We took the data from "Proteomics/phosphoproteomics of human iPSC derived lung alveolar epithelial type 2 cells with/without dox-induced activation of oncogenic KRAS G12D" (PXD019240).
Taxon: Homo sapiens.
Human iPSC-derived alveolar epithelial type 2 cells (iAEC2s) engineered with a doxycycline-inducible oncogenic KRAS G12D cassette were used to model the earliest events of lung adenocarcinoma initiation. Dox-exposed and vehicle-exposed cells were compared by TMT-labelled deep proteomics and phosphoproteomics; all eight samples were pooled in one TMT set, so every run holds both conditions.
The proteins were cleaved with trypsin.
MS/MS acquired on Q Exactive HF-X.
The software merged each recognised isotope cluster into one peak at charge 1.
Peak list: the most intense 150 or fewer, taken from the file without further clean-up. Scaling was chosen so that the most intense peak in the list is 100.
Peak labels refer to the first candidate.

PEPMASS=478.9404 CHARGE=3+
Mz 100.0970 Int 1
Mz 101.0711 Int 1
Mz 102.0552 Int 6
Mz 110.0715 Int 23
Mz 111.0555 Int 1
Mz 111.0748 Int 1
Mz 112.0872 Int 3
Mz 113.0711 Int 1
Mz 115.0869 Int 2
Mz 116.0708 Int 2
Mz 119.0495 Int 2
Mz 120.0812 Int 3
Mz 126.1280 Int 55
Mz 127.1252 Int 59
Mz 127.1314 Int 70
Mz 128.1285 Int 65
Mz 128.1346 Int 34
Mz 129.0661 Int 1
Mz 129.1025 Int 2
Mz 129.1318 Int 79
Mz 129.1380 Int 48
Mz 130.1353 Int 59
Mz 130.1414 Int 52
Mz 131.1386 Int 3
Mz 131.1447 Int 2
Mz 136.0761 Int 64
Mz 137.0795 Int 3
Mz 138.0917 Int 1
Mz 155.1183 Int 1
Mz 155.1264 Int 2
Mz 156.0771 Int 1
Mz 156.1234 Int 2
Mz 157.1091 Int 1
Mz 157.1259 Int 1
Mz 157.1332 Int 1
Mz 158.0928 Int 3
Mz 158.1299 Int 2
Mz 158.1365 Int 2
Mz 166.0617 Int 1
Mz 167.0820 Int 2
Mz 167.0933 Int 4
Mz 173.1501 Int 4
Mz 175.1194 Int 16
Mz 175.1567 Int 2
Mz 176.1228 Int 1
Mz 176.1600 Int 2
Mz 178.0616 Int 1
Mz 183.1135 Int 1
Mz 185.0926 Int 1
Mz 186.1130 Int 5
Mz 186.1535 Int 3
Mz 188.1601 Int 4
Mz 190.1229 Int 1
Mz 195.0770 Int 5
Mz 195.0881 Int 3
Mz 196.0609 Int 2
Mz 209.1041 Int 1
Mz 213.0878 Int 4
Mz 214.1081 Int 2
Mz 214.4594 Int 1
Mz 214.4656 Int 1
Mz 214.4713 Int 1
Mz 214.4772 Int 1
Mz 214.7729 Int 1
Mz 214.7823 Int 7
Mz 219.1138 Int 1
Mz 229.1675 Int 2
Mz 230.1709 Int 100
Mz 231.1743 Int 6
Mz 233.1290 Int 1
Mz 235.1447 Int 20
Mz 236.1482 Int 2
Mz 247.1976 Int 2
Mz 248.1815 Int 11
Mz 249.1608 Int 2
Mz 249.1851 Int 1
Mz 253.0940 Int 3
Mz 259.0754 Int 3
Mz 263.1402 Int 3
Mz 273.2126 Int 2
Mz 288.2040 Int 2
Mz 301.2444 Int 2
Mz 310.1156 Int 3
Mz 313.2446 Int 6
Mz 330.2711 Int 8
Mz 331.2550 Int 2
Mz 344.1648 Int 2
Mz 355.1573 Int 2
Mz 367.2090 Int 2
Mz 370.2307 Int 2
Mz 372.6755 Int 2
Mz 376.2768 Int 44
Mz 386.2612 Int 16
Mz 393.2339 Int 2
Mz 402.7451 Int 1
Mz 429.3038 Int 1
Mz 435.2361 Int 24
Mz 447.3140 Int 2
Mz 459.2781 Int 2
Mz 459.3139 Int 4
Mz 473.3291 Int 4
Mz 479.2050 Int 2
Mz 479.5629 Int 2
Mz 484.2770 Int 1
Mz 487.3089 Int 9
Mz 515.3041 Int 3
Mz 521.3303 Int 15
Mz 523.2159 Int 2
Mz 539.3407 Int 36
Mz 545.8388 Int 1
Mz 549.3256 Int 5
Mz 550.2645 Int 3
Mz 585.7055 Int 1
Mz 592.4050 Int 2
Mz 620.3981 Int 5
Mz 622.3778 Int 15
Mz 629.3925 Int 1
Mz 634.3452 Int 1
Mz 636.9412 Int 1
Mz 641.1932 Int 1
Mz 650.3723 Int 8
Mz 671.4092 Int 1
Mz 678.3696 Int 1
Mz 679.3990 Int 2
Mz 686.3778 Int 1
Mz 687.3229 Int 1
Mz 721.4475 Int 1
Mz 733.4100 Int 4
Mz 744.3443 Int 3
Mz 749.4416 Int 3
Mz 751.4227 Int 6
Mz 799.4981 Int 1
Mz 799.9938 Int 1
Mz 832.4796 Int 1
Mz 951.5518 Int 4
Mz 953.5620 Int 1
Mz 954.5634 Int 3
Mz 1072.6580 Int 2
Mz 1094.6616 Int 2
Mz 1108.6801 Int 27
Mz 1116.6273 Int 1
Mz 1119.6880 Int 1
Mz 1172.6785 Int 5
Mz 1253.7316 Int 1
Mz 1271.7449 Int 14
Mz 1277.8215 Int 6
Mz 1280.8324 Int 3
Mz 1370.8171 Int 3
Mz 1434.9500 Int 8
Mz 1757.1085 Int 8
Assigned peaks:
m/z 376.2768: y1 +K[+229.1629]
m/z 539.3407: y2 +Y
m/z 686.3778: y3 +M[+15.9949]
m/z 1172.6785: y5 +K[+229.1629]E
m/z 263.1402: b2 +VY
m/z 620.3981: b3 +K[+229.1629]
m/z 749.4416: b4 +E
m/z 521.3303: y2-H2O
m/z 622.3778: y3-CH4SO
m/z 751.4227: y4-CH4SO
m/z 1108.6801: y5-CH4SO
m/z 1271.7449: y6-CH4SO
m/z 832.4796: b5-CH4SO
m/z 235.1447: a2
m/z 592.4050: a3
m/z 721.4475: a4
m/z 634.3452: int. K[+229.1629]EM[+15.9949]
m/z 650.3723: int. YK[+229.1629]E
m/z 102.0552: Imm-E
m/z 136.0761: Imm-Y
m/z 230.1709: intact tag
m/z 126.1280: reporter
m/z 127.1252: reporter
m/z 127.1314: reporter
m/z 128.1285: reporter
m/z 128.1346: reporter
m/z 129.1318: reporter
m/z 129.1380: reporter
m/z 130.1353: reporter
m/z 130.1414: reporter
m/z 131.1386: reporter
m/z 131.1447: reporter
m/z 137.0795: Imm-Y isotope
m/z 231.1743: intact tag isotope
m/z 236.1482: a2 isotope
Candidates:
#1 VYK[+229.1629]EM[+15.9949]YK[+229.1629] [0.98]
PTMs: a TMT 6/10/11-plex tag on K3, oxidation on M5 and a TMT 6/10/11-plex tag on K7
Chemical formula: C61[13C]8H109N11[15N]2O17S
Monoisotopic mass: 1433.7994 Da
Error: -0.0 ppm
Intensity explained: 73%
Backbone bonds with an ion: 5 of 6
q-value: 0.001
Neutral mass: 1433.799 Da
Order not shown by the fragments: V1-Y2